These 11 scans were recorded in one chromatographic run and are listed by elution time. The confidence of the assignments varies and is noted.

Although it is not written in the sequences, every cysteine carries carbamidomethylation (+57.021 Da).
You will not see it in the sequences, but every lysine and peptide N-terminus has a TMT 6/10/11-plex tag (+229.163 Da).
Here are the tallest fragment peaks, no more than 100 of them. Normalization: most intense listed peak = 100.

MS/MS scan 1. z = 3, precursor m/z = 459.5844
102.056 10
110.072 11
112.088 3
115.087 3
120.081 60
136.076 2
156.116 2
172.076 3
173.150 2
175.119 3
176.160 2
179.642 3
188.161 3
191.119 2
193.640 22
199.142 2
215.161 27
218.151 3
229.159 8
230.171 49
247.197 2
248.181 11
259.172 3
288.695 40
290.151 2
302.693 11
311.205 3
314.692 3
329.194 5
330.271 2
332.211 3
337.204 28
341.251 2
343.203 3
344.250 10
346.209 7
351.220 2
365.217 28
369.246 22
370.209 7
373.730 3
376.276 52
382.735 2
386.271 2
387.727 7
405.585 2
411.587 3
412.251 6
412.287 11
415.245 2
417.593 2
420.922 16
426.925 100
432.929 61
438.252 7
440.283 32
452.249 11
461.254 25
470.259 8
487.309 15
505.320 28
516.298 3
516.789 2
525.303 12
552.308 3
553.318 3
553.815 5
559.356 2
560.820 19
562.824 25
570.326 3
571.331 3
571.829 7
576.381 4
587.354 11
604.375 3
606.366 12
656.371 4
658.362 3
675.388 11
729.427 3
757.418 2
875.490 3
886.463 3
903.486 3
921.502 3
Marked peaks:
| m/z | ion |
|---|---|
| 376.276 | y1 |
| 505.320 | y2 |
| 606.366 | y3 |
| 386.271 | b1 |
| 193.640 | b1^2+ |
| 229.159 | b2^2+ |
| 604.375 | b3 |
| 302.693 | b3^2+ |
| 487.309 | y2-H2O |
| 675.388 | y4-H3PO4 |
| 440.283 | b2-NH3 |
| 587.354 | b3-NH3 |
| 337.204 | b4-H3PO4^2+ |
| 387.727 | b5-H3PO4^2+ |
| 903.486 | b6-H3PO4 |
| 452.249 | b6-H3PO4^2+ |
| 576.381 | a3 |
| 426.925 | prec-H3PO4^3+ |
| 102.056 | E immonium |
| 112.088 | R-NH3 immonium |
| 120.081 | F immonium |
| 230.171 | whole tag |
Best match: RAFS[+79.9663]TEK
Confidence: confident

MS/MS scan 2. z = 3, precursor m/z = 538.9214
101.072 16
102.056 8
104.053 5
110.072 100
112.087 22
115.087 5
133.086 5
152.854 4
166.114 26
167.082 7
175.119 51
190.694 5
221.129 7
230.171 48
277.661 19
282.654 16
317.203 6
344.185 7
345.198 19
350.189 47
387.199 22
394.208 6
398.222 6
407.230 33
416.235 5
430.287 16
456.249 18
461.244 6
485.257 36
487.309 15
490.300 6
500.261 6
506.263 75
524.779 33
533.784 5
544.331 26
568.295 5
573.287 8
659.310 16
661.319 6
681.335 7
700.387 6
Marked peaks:
| m/z | ion |
|---|---|
| 175.119 | y1 |
| 166.114 | y2^2+ |
| 387.199 | y6^2+ |
| 317.203 | b1 |
| 430.287 | b2 |
| 487.309 | b3 |
| 544.331 | b4 |
| 659.310 | y5-NH3 |
| 506.263 | prec-H3PO4^3+ |
| 102.056 | E immonium |
| 104.053 | M immonium |
| 112.087 | R-NH3 immonium |
| 230.171 | whole tag |
Best match: SLGGMS[+79.9663]PSEERR
Confidence: confident

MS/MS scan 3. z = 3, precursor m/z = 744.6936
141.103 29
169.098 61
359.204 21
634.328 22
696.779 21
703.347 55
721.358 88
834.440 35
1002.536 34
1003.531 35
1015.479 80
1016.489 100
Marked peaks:
| m/z | ion |
|---|---|
| 359.204 | y3 |
| 634.328 | b4 |
| 721.358 | b5 |
| 834.440 | b6 |
| 1015.479 | y11-H3PO4 |
| 703.347 | b5-H2O |
| 1002.536 | b8-H2O |
| 141.103 | int(PA-CO) |
| 169.098 | int(PA) |
| 1003.531 | b8-H2O M+1 |
| 1016.489 | y11-H3PO4 M+1 |
Best match: TSSESIVSVPASSTSGS[+79.9663]PSR
Confidence: unlikely
Next best: TSSESIVSVPAS[+79.9663]STSGSPSR - unlikely; TSSESIVSVPASS[+79.9663]TSGSPSR - unlikely; TSSESIVSVPASSTS[+79.9663]GSPSR - unlikely

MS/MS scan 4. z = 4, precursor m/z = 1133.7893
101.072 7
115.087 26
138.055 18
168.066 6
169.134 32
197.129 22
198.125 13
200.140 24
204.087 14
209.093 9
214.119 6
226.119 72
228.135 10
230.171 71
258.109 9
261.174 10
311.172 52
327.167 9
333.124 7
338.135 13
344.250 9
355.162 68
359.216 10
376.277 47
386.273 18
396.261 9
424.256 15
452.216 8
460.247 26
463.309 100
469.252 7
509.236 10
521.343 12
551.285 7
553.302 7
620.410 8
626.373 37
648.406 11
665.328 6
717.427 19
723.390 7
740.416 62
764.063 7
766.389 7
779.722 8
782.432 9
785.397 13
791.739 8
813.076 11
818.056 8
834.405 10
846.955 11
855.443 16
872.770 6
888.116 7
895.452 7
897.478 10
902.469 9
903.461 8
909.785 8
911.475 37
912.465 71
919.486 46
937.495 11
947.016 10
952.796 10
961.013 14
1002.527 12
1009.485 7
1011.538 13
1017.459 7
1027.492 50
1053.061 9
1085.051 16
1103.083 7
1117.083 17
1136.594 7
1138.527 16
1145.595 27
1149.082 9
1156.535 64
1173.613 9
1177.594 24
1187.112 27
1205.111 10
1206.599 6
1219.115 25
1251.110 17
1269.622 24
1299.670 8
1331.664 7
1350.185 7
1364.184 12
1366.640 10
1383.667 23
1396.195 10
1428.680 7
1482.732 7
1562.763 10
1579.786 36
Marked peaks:
| m/z | ion |
|---|---|
| 376.277 | y1 |
| 463.309 | y2 |
| 626.373 | y3 |
| 740.416 | y4 |
| 855.443 | y5 |
| 912.465 | y6 |
| 1027.492 | y7 |
| 1156.535 | y8 |
| 1269.622 | y9 |
| 1383.667 | y10 |
| 1482.732 | y11 |
| 1579.786 | y12 |
| 386.273 | b1 |
| 648.406 | b3 |
| 1017.459 | b6 |
| 509.236 | b6^2+ |
| 818.056 | b17^3+ |
| 723.390 | y4-NH3 |
| 1009.485 | y7-H2O |
| 1138.527 | y8-H2O |
| 1366.640 | y10-NH3 |
| 1562.763 | y12-NH3 |
| 717.427 | b4-H3PO4 |
| 359.216 | b4-H3PO4^2+ |
| 919.486 | b6-H3PO4 |
| 460.247 | b6-H3PO4^2+ |
| 1206.599 | b9-H3PO4 |
| 782.432 | b10-H3PO4^2+ |
| 846.955 | b11-H3PO4^2+ |
| 911.475 | b12-H3PO4^2+ |
| 961.013 | b13-H3PO4^2+ |
| 1011.538 | b14-H3PO4^2+ |
| 1085.051 | b15-H3PO4^2+ |
| 1149.082 | b16-H3PO4^2+ |
| 1177.594 | b17-H3PO4^2+ |
| 1251.110 | b18-H3PO4^2+ |
| 521.343 | a2 |
| 620.410 | a3 |
| 169.134 | int(PV-CO) |
| 197.129 | int(PV) |
| 198.125 | int(PQ-CO) |
| 200.140 | int(NI-CO) |
| 214.119 | int(VN) |
| 226.119 | int(PQ) |
| 228.135 | int(NI) |
| 258.109 | int(QE) |
| 311.172 | int(PVN) |
| 333.124 | int(M[+15.9949]QG) |
| 355.162 | int(PQE) |
| 424.256 | int(PVNI) |
| 452.216 | int(PQEP) |
| 551.285 | int(PQEPV) |
| 553.302 | int(PVNIE) |
| 665.328 | int(PQEPVN) |
| 101.072 | Q immonium |
| 230.171 | whole tag |
Best match: RYVS[+79.9663]SDGTEKEEVTM[+15.9949]QGM[+15.9949]PQEPVNIEDGDNYSK
Confidence: probable

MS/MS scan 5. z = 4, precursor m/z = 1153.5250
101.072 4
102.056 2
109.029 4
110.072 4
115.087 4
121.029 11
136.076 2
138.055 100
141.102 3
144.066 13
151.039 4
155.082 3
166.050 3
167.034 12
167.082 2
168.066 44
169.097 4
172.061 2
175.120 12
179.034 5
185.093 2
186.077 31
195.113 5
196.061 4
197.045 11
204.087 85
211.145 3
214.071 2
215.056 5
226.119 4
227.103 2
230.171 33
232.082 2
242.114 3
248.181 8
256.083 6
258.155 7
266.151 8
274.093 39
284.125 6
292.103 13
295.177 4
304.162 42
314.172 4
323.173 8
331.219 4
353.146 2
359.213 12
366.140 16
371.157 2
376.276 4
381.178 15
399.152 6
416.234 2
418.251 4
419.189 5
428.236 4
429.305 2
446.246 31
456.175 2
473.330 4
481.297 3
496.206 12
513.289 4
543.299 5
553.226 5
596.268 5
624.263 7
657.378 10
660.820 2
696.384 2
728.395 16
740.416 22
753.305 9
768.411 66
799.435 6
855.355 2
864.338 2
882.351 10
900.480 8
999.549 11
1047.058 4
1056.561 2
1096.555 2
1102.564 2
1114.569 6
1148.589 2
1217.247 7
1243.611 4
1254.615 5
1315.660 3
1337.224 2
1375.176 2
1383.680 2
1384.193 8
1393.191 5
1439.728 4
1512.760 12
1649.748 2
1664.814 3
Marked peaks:
| m/z | ion |
|---|---|
| 175.120 | y1 |
| 304.162 | y2 |
| 419.189 | y3 |
| 728.395 | y6 |
| 799.435 | y7 |
| 900.480 | y8 |
| 999.549 | y9 |
| 1114.569 | y10 |
| 1243.611 | y11 |
| 1512.760 | y14 |
| 359.213 | b1 |
| 446.246 | b2 |
| 543.299 | b3 |
| 768.411 | b5 |
| 1148.589 | b9 |
| 1649.748 | b14 |
| 428.236 | b2-H2O |
| 331.219 | a1 |
| 418.251 | a2 |
| 740.416 | a5 |
| 242.114 | int(PGS) |
| 266.151 | int(PPA) |
| 284.125 | int(PAD) |
| 323.173 | int(PPQ) |
| 371.157 | int(EPGS) |
| 381.178 | int(PPAD) |
| 399.152 | int(PADD) |
| 456.175 | int(PADDG) |
| 496.206 | int(PPADD) |
| 553.226 | int(PPADDG) |
| 101.072 | Q immonium |
| 102.056 | E immonium |
| 230.171 | whole tag |
Best match: ESPPQPPADDGAEEPGSETSDAKS[+79.9663]T[+79.9663]PTAEDVTAPLVDER
Confidence: unlikely
Next best: ESPPQPPADDGAEEPGS[+79.9663]ETSDAKST[+79.9663]PTAEDVTAPLVDER - unlikely; ESPPQPPADDGAEEPGSETS[+79.9663]DAKST[+79.9663]PTAEDVTAPLVDER - unlikely; ESPPQPPADDGAEEPGSET[+79.9663]SDAKST[+79.9663]PTAEDVTAPLVDER - unlikely

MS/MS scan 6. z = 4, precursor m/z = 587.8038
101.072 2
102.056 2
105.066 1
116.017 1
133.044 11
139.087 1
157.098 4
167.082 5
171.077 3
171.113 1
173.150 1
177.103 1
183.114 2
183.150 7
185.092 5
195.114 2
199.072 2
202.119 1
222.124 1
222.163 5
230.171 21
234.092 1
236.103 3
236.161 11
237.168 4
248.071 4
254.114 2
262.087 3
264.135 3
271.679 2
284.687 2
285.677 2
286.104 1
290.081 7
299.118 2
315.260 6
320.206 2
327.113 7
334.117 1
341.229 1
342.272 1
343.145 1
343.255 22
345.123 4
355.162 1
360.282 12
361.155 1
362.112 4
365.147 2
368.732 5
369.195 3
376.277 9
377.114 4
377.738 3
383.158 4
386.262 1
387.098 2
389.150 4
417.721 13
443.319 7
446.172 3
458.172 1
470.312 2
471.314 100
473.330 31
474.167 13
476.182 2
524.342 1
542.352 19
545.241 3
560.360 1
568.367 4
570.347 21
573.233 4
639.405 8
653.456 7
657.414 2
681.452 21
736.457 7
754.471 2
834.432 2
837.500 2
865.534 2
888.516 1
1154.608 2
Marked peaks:
| m/z | ion |
|---|---|
| 376.277 | y1 |
| 473.330 | y2 |
| 237.168 | y2^2+ |
| 369.195 | y4^2+ |
| 834.432 | y5 |
| 417.721 | y5^2+ |
| 343.255 | b1 |
| 471.314 | b2 |
| 568.367 | b3 |
| 681.452 | b4 |
| 865.534 | b6 |
| 1154.608 | b8 |
| 542.352 | y3-H3PO4 |
| 271.679 | y3-H3PO4^2+ |
| 639.405 | y4-H3PO4 |
| 320.206 | y4-H3PO4^2+ |
| 736.457 | y5-H3PO4 |
| 368.732 | y5-H3PO4^2+ |
| 837.500 | y6-H3PO4 |
| 315.260 | a1 |
| 443.319 | a2 |
| 653.456 | a4 |
| 157.098 | int(PS-CO) |
| 167.082 | int(PS-H2O) |
| 185.092 | int(PS) |
| 195.114 | int(PP) |
| 234.092 | int(CT-CO) |
| 248.071 | int(SC) |
| 262.087 | int(CT) |
| 290.081 | int(CE) |
| 327.113 | int(PSC-H2O) |
| 343.145 | int(VCT-H2O) |
| 345.123 | int(PSC) |
| 361.155 | int(VCT) |
| 362.112 | int(PPS[+79.9663]) |
| 377.114 | int(SCE) |
| 389.150 | int(CEV) |
| 474.167 | int(PSCE) |
| 476.182 | int(SCEV) |
| 573.233 | int(PSCEV) |
| 101.072 | Q immonium |
| 102.056 | E immonium |
| 133.044 | C(cam) immonium |
| 230.171 | whole tag |
Best match: LQPLPSCEVCTPPS[+79.9663]PK
Confidence: confident

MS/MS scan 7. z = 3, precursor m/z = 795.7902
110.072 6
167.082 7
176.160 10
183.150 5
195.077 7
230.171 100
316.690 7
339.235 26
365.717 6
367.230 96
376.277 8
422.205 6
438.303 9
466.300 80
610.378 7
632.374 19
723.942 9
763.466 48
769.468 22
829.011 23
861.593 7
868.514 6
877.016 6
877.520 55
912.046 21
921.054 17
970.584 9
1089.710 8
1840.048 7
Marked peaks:
| m/z | ion |
|---|---|
| 376.277 | y1 |
| 861.593 | y3 |
| 1089.710 | y5 |
| 367.230 | b1 |
| 466.300 | b2 |
| 632.374 | b4-H3PO4 |
| 316.690 | b4-H3PO4^2+ |
| 339.235 | a1 |
| 438.303 | a2 |
| 110.072 | H immonium |
| 230.171 | whole tag |
Best match: HVPS[+79.9663]PLNLEEVQKK
Confidence: probable

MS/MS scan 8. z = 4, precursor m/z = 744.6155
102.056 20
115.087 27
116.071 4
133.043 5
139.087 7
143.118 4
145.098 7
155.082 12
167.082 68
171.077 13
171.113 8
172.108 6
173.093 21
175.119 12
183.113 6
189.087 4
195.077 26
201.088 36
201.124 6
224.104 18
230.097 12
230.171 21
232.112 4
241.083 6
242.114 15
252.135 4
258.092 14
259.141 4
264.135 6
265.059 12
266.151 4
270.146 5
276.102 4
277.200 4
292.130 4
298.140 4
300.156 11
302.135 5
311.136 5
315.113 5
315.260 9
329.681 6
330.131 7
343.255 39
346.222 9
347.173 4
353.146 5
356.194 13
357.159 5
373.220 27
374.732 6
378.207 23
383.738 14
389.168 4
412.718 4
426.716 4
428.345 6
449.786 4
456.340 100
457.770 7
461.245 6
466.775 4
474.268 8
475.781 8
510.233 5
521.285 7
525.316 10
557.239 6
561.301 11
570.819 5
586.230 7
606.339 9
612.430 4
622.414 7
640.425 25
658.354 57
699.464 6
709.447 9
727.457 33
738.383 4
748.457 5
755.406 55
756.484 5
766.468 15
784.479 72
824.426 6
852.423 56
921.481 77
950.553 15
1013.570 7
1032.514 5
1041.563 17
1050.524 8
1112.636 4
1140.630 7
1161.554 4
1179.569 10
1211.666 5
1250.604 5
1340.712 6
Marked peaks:
| m/z | ion |
|---|---|
| 175.119 | y1 |
| 373.220 | y3 |
| 474.268 | y4 |
| 561.301 | y5 |
| 658.354 | y6 |
| 329.681 | y6^2+ |
| 755.406 | y7 |
| 378.207 | y7^2+ |
| 510.233 | y9^2+ |
| 343.255 | b1 |
| 456.340 | b2 |
| 640.425 | b4 |
| 727.457 | b5 |
| 784.479 | b6 |
| 1041.563 | b8 |
| 1140.630 | b9 |
| 1211.666 | b10 |
| 1340.712 | b11 |
| 259.141 | y2-NH3 |
| 356.194 | y3-NH3 |
| 738.383 | y7-NH3 |
| 824.426 | y8-H3PO4 |
| 412.718 | y8-H3PO4^2+ |
| 921.481 | y9-H3PO4 |
| 461.245 | y9-H3PO4^2+ |
| 1050.524 | y10-H3PO4 |
| 1179.569 | y11-H3PO4 |
| 1250.604 | y12-H3PO4 |
| 622.414 | b4-H2O |
| 709.447 | b5-H2O |
| 766.468 | b6-H2O |
| 315.260 | a1 |
| 428.345 | a2 |
| 612.430 | a4 |
| 699.464 | a5 |
| 756.484 | a6 |
| 1013.570 | a8 |
| 1112.636 | a9 |
| 143.118 | int(VA-CO) |
| 145.098 | int(TA-CO) |
| 155.082 | int(GP) |
| 171.077 | int(ST-H2O) |
| 171.113 | int(VA) |
| 173.093 | int(TA) |
| 189.087 | int(ST) |
| 201.088 | int(AE) |
| 224.104 | int(SGP-H2O) |
| 230.097 | int(PC-CO) |
| 242.114 | int(SGP) |
| 258.092 | int(PC) |
| 265.059 | int(PS[+79.9663]) |
| 300.156 | int(VAE) |
| 302.135 | int(TAE) |
| 315.113 | int(GPC) |
| 330.131 | int(AEE) |
| 357.159 | int(PCV) |
| 389.168 | int(STAE) |
| 557.239 | int(PCVAE) |
| 586.230 | int(PSSGPC) |
| 102.056 | E immonium |
| 133.043 | C(cam) immonium |
| 230.171 | whole tag |
Best match: LLPSSGPCVAEVSTAEEPS[+79.9663]PPSTPTR
Confidence: confident

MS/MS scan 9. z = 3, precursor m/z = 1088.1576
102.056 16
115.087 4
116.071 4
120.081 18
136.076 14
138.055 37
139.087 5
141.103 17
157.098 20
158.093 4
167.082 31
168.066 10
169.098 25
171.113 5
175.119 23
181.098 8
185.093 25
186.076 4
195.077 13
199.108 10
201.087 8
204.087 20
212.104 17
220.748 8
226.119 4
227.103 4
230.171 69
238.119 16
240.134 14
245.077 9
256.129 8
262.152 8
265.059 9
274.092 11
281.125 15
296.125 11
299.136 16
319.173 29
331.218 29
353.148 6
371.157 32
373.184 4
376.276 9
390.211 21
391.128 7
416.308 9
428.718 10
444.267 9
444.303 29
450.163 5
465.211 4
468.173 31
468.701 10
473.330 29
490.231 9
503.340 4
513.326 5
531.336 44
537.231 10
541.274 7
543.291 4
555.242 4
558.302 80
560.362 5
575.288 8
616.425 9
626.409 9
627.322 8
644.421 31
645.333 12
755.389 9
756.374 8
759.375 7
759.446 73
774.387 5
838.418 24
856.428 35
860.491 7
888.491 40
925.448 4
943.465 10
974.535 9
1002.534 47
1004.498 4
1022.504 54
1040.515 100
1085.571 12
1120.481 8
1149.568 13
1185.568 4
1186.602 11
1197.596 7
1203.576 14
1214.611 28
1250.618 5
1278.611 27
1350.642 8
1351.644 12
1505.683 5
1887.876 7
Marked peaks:
| m/z | ion |
|---|---|
| 175.119 | y1 |
| 262.152 | y2 |
| 319.173 | y3 |
| 390.211 | y4 |
| 558.302 | y6 |
| 645.333 | y7 |
| 759.375 | y8 |
| 856.428 | y9 |
| 428.718 | y9^2+ |
| 943.465 | y10 |
| 1040.515 | y11 |
| 1203.576 | y12 |
| 1350.642 | y13 |
| 331.218 | b1 |
| 444.303 | b2 |
| 531.336 | b3 |
| 644.421 | b4 |
| 759.446 | b5 |
| 888.491 | b6 |
| 1002.534 | b7 |
| 1149.568 | b8 |
| 1278.611 | b9 |
| 158.093 | y1-NH3 |
| 373.184 | y4-NH3 |
| 541.274 | y6-NH3 |
| 627.322 | y7-H2O |
| 838.418 | y9-H2O |
| 925.448 | y10-H2O |
| 1022.504 | y11-H2O |
| 1185.568 | y12-H2O |
| 513.326 | b3-H2O |
| 626.409 | b4-H2O |
| 1085.571 | b8-CH4SO |
| 1214.611 | b9-CH4SO |
| 416.308 | a2 |
| 503.340 | a3 |
| 616.425 | a4 |
| 860.491 | a6 |
| 974.535 | a7 |
| 1250.618 | a9 |
| 141.103 | int(PA-CO) |
| 157.098 | int(PS-CO) |
| 167.082 | int(PS-H2O) |
| 169.098 | int(PA) |
| 171.113 | int(PT-CO) |
| 181.098 | int(PT-H2O) |
| 185.093 | int(PS) |
| 199.108 | int(PT) |
| 212.104 | int(PN) |
| 227.103 | int(EP) |
| 238.119 | int(PTG-H2O) |
| 240.134 | int(PAA) |
| 245.077 | int(DE) |
| 256.129 | int(PTG) |
| 265.059 | int(PS[+79.9663]) |
| 281.125 | int(SPN-H2O) |
| 299.136 | int(SPN) |
| 371.157 | int(PTGD) |
| 391.128 | int(ENM[+15.9949]) |
| 102.056 | E immonium |
| 120.081 | F immonium |
| 136.076 | Y immonium |
| 230.171 | whole tag |
| 1351.644 | y13 M+1 |
Best match: TISIDENM[+15.9949]EPS[+79.9663]PTGDFYPSPNSPAAGSR
Confidence: probable
Next best: TISIDENM[+15.9949]EPSPT[+79.9663]GDFYPSPNSPAAGSR - unlikely

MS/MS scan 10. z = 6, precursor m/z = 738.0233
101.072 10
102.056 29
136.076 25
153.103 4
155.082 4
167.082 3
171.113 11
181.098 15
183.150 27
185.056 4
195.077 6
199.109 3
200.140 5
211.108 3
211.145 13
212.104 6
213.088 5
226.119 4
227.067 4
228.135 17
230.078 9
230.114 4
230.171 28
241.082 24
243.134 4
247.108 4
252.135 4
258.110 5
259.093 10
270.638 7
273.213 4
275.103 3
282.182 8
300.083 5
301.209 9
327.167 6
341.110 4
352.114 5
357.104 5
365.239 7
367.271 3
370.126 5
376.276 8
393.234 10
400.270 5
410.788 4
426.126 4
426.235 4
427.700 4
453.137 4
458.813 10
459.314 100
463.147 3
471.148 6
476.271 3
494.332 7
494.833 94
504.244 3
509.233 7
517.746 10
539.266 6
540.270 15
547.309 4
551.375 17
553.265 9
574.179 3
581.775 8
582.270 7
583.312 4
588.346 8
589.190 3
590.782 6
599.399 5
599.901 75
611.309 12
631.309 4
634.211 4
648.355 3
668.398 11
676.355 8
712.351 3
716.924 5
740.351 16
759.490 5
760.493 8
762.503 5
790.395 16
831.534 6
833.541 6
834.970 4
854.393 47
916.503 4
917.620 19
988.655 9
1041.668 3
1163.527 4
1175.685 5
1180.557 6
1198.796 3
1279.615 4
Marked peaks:
| m/z | ion |
|---|---|
| 376.276 | y1 |
| 367.271 | y2^2+ |
| 410.788 | y3^2+ |
| 917.620 | y4 |
| 459.314 | y4^2+ |
| 988.655 | y5 |
| 494.833 | y5^2+ |
| 551.375 | y6^2+ |
| 1198.796 | y7 |
| 599.901 | y7^2+ |
| 400.270 | y7^3+ |
| 393.234 | b1 |
| 540.270 | b2 |
| 611.309 | b3 |
| 740.351 | b4 |
| 854.393 | b5 |
| 1180.557 | b9 |
| 1279.615 | b10 |
| 834.970 | y12-H3PO4^2+ |
| 916.503 | y13-H3PO4^2+ |
| 476.271 | b2-CH4SO |
| 547.309 | b3-CH4SO |
| 676.355 | b4-CH4SO |
| 790.395 | b5-CH4SO |
| 1163.527 | b9-NH3 |
| 365.239 | a1 |
| 583.312 | a3 |
| 712.351 | a4 |
| 171.113 | int(PT-CO) |
| 181.098 | int(PT-H2O) |
| 183.150 | int(PI-CO) |
| 199.109 | int(PT) |
| 200.140 | int(VQ-CO) |
| 211.145 | int(PI) |
| 212.104 | int(NP) |
| 228.135 | int(VQ) |
| 230.078 | int(DN) |
| 230.114 | int(TAG) |
| 241.082 | int(EE-H2O) |
| 243.134 | int(LE) |
| 258.110 | int(QE) |
| 259.093 | int(EE) |
| 282.182 | int(PIA) |
| 327.167 | int(PTAG) |
| 426.235 | int(PTAGV) |
| 101.072 | Q immonium |
| 102.056 | E immonium |
| 136.076 | Y immonium |
| 230.171 | whole tag |
Best match: YM[+15.9949]AENPTAGVVQEEEEDNLEYDS[+79.9663]DGNPIAPSKK
Confidence: probable

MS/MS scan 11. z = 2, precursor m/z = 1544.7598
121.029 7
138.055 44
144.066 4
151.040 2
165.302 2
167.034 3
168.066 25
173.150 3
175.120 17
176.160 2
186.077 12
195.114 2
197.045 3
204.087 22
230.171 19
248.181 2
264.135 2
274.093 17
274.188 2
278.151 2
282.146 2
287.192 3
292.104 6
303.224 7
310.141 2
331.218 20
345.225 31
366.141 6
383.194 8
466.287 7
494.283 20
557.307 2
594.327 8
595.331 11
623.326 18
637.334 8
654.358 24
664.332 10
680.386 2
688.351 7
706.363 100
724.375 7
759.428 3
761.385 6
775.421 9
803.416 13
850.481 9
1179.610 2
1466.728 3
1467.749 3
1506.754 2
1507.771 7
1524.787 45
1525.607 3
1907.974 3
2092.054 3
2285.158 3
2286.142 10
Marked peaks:
| m/z | ion |
|---|---|
| 175.120 | y1 |
| 274.188 | y2 |
| 345.225 | y3 |
| 557.307 | y5 |
| 654.358 | y6 |
| 850.481 | y8 |
| 1179.610 | y11 |
| 1524.787 | y14 |
| 331.218 | b1 |
| 494.283 | b2 |
| 623.326 | b3 |
| 724.375 | b4 |
| 637.334 | y6-NH3 |
| 1507.771 | y14-NH3 |
| 706.363 | b4-H2O |
| 803.416 | b5-H2O |
| 303.224 | a1 |
| 466.287 | a2 |
| 595.331 | a3 |
| 195.114 | int(PP) |
| 310.141 | int(PPD) |
| 383.194 | int(PGLD) |
| 230.171 | whole tag |
Best match: TYETPPPS[+79.9663]PGLDPTFSNQPVPPDAVR
Confidence: possible
Next best: TYET[+79.9663]PPPSPGLDPTFSNQPVPPDAVR - unlikely

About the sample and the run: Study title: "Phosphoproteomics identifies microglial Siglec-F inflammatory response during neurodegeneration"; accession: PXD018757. The sample was sourced from Mus musculus. Urea lysis, trypsin digestion, TMT 6/10-plex labelling, pTyr IP plus IMAC, pSer/pThr motif IP, high-pH fractionation, Fe-NTA; nanoLC-MS/MS on Q Exactive Plus/HF-X Orbitrap, HCD. Sample conditions: method: TMT labelled, phosphopeptide enrichment, LC-MS/MS. Enzyme: trypsin. The fragmentation method was HCD.